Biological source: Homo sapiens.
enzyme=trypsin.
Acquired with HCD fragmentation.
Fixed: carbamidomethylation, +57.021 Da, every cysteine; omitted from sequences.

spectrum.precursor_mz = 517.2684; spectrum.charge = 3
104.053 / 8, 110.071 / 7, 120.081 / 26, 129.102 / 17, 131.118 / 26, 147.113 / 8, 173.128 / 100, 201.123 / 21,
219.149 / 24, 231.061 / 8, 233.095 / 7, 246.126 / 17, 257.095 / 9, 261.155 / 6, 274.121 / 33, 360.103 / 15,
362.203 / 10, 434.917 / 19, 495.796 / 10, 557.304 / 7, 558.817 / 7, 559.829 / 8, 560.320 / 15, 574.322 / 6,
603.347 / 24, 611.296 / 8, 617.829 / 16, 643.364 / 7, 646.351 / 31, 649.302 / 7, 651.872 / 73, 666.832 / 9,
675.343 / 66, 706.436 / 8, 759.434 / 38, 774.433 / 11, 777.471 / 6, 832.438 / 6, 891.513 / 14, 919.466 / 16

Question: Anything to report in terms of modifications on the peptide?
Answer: Nope.

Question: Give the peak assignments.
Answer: 120.081 = imm F; 129.102 = y1-H2O; 147.113 = y1; 173.128 = a2; 201.123 = b2; 360.103 = int DDE; 495.796 = y8^2+; 560.320 = y9^2+; 617.829 = y10^2+; 666.832 = y11-NH3^2+; 675.343 = y11^2+; 706.436 = y5; 777.471 = y6; 891.513 = y7

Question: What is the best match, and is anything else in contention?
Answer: SLDDEVNAFKQRK (secure, 99%)